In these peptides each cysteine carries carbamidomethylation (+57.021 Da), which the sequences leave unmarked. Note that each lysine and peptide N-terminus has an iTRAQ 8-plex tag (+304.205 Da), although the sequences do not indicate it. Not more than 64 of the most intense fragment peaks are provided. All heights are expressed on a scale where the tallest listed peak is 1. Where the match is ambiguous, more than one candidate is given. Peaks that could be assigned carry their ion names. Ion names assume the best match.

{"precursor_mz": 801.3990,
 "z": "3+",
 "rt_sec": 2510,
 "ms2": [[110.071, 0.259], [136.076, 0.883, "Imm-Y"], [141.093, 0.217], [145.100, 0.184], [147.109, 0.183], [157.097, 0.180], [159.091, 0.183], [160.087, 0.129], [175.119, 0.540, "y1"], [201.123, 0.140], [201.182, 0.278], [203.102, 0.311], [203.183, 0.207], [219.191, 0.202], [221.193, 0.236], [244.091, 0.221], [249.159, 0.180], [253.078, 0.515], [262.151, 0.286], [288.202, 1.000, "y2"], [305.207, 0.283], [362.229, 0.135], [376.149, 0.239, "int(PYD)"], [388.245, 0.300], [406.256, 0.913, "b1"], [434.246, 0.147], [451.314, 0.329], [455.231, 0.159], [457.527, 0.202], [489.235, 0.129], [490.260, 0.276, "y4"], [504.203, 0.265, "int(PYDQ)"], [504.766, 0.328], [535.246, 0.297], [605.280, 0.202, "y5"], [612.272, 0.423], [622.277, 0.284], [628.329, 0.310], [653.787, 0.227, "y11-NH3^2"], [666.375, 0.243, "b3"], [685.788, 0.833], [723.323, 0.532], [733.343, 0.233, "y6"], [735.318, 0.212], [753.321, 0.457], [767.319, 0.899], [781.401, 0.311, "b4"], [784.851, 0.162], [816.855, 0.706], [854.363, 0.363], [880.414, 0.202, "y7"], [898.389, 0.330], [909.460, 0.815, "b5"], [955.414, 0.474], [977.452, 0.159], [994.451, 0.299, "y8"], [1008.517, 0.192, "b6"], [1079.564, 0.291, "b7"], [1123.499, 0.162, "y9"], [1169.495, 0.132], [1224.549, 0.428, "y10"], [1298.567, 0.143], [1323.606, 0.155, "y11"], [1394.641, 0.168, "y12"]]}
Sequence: TPYDQVAVTENFQDSDIR
Match probability: 0.99
Modified residues: only the fixed ones
Elemental formula: C97[13C]7H160N27[15N]O37
Matched intensity: 39%
Bonds covered: 15 of 17
Organism: Penaeus vannamei
Residues the ladder does not order: P2-Y3, S15-D16

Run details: The analysed material came from Penaeus vannamei. Experimental condition: material: hepatopancreas; treatment: white spot syndrome virus infection; time: 12 h post infection. Proteins were cut into peptides with trypsin. Instrument of acquisition: Q Exactive HF.